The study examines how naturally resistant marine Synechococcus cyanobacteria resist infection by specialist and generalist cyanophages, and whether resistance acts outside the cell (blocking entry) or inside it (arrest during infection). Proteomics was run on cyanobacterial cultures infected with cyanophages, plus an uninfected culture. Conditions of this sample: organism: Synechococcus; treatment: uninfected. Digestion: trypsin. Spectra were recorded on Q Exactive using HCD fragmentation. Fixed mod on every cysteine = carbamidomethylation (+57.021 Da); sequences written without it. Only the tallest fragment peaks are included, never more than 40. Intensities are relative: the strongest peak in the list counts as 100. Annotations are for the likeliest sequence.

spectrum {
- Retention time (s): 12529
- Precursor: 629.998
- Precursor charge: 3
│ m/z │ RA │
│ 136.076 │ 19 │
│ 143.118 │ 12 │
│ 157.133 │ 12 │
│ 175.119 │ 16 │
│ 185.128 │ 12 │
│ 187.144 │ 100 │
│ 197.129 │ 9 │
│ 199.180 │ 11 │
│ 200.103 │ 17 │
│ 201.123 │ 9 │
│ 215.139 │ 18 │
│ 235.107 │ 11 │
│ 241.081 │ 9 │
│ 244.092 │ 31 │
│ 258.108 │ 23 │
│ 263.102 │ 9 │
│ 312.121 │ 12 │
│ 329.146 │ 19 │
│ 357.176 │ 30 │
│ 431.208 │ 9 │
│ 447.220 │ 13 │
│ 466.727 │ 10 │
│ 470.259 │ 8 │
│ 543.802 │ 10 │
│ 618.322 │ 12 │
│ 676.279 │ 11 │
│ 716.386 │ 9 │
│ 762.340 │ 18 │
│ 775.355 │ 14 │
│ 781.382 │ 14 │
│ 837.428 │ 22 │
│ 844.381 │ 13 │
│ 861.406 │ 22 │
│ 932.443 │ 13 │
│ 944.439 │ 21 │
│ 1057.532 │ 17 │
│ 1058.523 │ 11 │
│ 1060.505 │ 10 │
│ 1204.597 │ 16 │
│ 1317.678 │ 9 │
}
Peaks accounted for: [(618.322, "y5"), (781.382, "y6 +Y"), (944.439, "y7 +Y"), (1057.532, "y8 +L"), (1204.597, "y9 +F"), (1317.678, "y10 +L"), (837.428, "y13²⁺ +DQL"), (215.139, "b2 +TL"), (197.129, "b2-H2O"), (187.144, "a2"), (357.176, "int(LDQ)"), (470.259, "int(LDQL)"), (136.076, "Y immonium")]
Suggested sequence: TLDQLLFLYYNKNDK (prob. 0.99)
PTMs: none
Elemental formula: C88H134N20O26
Monoisotopic mass: 1886.9778 Da
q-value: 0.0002
Stretches of unproven order: T1-L2, D3-L5, N11-K15